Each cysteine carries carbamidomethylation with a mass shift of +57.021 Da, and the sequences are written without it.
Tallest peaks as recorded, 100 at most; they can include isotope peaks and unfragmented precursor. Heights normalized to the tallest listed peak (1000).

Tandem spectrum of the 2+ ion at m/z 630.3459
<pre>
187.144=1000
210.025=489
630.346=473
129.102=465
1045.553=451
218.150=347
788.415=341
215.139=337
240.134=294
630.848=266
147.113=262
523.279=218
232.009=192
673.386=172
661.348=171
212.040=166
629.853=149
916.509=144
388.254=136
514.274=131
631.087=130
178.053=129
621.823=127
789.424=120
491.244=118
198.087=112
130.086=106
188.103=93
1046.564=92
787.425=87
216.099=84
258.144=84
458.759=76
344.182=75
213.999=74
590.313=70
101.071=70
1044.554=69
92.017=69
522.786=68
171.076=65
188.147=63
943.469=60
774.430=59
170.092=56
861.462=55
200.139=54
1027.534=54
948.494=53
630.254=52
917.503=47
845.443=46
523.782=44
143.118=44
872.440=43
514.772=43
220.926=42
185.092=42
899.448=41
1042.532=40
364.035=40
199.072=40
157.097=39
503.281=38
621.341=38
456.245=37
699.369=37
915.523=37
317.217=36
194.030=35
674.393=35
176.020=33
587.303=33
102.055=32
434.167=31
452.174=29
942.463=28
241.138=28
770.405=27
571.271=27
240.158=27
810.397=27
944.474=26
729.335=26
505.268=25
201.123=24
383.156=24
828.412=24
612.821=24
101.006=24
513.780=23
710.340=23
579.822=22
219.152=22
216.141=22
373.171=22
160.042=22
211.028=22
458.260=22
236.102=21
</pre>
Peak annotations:
m/z 147.113: y1+
m/z 218.150: y2+
m/z 317.217: y3+
m/z 388.254: y4+
m/z 503.281: y5+
m/z 673.386: y7+
m/z 788.415: y8+
m/z 916.509: y9+
m/z 458.759: y9++
m/z 1045.553: y10+
m/z 523.279: y10++
m/z 579.822: y11++
m/z 215.139: b2+
m/z 344.182: b3+
m/z 587.303: b5+
m/z 872.440: b8+
m/z 943.469: b9+
m/z 1042.532: b10+
m/z 129.102: y1-H2O+
m/z 130.086: y1-NH3+
m/z 200.139: y2-H2O+
m/z 201.123: y2-NH3+
m/z 770.405: y8-H2O+
m/z 1027.534: y10-H2O+
m/z 514.274: y10-H2O++
m/z 187.144: a2+
m/z 621.341: precursor-H2O++
m/z 630.346: precursor++
m/z 240.134: internal EK-H2O
m/z 258.144: internal EK
m/z 373.171: internal EKN(+0.98)
m/z 102.055: imm(E)
m/z 188.147: a2+ iso1
m/z 216.141: b2+ iso1
m/z 219.152: y2+ iso1
m/z 241.138: internal EK-H2O iso1
m/z 514.772: y10-H2O++ iso1
m/z 523.782: y10++ iso1
m/z 630.848: precursor++ iso1
m/z 674.393: y7+ iso1
m/z 789.424: y8+ iso1
m/z 944.474: b9+ iso1
m/z 1046.564: y10+ iso1
Peptide candidates: {"TIEKN(+0.98)GLDAVAK": 0.99}
Molecular formula: C54H94N14O20
Theoretical neutral mass: 1258.6769 Da
Matched intensity: 63%
Bond coverage: 10 of 11
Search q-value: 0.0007
Measured neutral mass: 1258.677 Da

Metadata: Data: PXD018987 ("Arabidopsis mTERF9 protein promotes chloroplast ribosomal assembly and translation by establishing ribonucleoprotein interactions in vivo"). Sample species: Arabidopsis thaliana. The protein sample was treated with trypsin for digestion. Run on Q Exactive.